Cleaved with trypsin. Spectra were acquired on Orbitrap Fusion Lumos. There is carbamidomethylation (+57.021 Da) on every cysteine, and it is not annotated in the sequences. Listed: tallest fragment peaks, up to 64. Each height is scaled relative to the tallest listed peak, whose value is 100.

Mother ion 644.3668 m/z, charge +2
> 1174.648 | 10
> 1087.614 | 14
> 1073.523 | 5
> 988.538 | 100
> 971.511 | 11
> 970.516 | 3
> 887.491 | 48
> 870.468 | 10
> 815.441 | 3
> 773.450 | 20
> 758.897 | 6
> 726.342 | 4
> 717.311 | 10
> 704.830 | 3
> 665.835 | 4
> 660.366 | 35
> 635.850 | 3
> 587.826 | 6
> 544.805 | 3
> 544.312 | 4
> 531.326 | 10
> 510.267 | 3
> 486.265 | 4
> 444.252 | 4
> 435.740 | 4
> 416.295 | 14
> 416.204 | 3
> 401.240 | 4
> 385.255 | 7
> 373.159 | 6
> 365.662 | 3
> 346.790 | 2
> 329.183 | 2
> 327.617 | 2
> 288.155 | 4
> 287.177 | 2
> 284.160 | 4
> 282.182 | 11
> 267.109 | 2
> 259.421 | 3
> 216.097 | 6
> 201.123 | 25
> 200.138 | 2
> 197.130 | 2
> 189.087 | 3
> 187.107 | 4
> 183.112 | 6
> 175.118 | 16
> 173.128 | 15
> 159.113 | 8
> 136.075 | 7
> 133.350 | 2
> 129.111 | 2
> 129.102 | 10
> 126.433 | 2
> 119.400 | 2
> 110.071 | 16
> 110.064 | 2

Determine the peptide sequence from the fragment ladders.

With a charge of 2+, the precursor at m/z 644.3668 amounts to 1286.719 Da as a neutral molecule.

y ions, from the C-terminus, starting at water plus a proton (19.018):
y1 175.118: +156.100 = R
y3 416.295: +241.177 = perhaps K + L/I (order unknown)
y4 531.326: +115.031 = D
y5 660.366: +129.040 = E
y6 773.450: +113.084 = L/I
y7 887.491: +114.041 = N
y8 988.538: +101.047 = T
y9 1087.614: +99.076 = V
y10 1174.648: +87.034 = S
From the final y ion to the whole peptide (MH+): 113.08 = L/I

b ladder from the N-terminus, baseline proton = 1.007:
b2 201.123: +200.116 = perhaps L/I + S, or T + V (order unknown)
b4 401.240: +200.117 = perhaps L/I + S, or T + V (order unknown)

Sequence with mass gaps: LSVTNLED(241.177 Da)R. L is written for L/I.

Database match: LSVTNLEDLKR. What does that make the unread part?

241.177 Da is LK, whose residues add up to 241.179.
Calculated mass 1286.719 Da; observed 1286.719 Da.

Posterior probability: 99%
Peak assignments:
m/z 159.113: int SV-CO
m/z 173.128: a2
m/z 175.118: y1
m/z 183.112: b2-H2O
m/z 187.107: int SV
m/z 201.123: b2
m/z 216.097: int TN
m/z 282.182: b3-H2O
m/z 288.155: int SVT
m/z 329.183: int TNL
m/z 401.240: b4
m/z 416.295: y3
m/z 435.740: y7-NH3^2
m/z 444.252: y7^2
m/z 486.265: y8-NH3^2
m/z 531.326: y4
m/z 544.312: y9^2
m/z 587.826: y10^2
m/z 635.850: precursor-NH3^2
m/z 660.366: y5
m/z 773.450: y6
m/z 870.468: y7-NH3
m/z 887.491: y7
m/z 970.516: y8-H2O
m/z 971.511: y8-NH3
m/z 988.538: y8
m/z 1087.614: y9
m/z 1174.648: y10